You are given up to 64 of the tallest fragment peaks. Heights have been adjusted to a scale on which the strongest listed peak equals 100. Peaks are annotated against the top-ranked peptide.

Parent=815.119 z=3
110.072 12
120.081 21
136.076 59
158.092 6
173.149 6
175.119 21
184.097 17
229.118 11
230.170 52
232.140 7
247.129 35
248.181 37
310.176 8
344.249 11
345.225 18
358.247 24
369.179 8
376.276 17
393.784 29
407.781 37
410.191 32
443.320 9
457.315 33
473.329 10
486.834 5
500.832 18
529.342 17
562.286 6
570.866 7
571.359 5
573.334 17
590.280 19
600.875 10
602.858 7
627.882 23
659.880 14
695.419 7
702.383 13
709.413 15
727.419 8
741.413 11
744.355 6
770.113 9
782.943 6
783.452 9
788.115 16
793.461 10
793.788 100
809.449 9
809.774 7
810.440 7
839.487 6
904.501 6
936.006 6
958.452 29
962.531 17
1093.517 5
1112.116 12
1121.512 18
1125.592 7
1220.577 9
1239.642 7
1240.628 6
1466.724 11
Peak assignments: Imm-F = 120.081, Imm-Y = 136.076, y(1)-NH3 = 158.092, y(1) = 175.119, cleaved tag = 230.170, y(2) = 232.140, y(3) = 345.225, b(2)++ = 358.247, b(3)++ = 407.781, b(4)++ = 457.315, b(5)++ = 500.832, b(6)++ = 529.342, y(5) = 573.334, b(7)++ = 602.858, b(8)++ = 659.880, y(6) = 702.383, b(9)++ = 741.413, precursor-CH4SO+++ = 793.788, precursor-NH3+++ = 809.449, b(12)++ = 936.006, y(8) = 962.531, y(9) = 1125.592, y(10) = 1239.642, y(13)-CH4SO = 1466.724
Potential peptides:
- [TMT6plex]-K[TMT6plex]QVVSGM[Oxidation]NYFLEVEIGR, probability 0.99
Mods: a TMT 6/10/11-plex tag on the N-terminus, a TMT 6/10/11-plex tag on K1 and oxidation on M7 | Chemical formula: C104[13C]8H181N25[15N]2O31S | Share of listed intensity explained: 51% | Bonds covered: 13 of 16 | Residues whose order the peaks leave open: K1-Q2, F10-L11, V13-E14

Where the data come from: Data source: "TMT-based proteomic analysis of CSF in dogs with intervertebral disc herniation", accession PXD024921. The sample was taken from Canis lupus familiaris. Sample conditions: material: cerebrospinal fluid; multiplexed groups: intervertebral disc herniation and healthy control, with pooled internal standard. Cleavage enzyme: trypsin. Instrument used: Q Exactive Plus.